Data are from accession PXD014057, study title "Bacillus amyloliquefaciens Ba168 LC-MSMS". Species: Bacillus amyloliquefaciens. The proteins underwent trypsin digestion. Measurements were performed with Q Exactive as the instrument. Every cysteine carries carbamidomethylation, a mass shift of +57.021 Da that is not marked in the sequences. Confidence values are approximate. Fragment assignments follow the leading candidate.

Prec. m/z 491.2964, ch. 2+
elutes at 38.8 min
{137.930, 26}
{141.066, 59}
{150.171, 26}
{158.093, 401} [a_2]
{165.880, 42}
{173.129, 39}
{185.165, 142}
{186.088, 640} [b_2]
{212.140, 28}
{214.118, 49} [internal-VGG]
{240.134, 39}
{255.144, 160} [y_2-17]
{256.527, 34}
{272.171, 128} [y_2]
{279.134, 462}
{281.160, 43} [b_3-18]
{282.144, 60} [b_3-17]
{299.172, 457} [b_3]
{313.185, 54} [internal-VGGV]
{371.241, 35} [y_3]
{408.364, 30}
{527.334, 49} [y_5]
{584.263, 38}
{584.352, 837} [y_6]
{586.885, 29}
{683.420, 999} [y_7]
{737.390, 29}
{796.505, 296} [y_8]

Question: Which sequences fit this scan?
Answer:
1) NAIVGGVVPR, very strong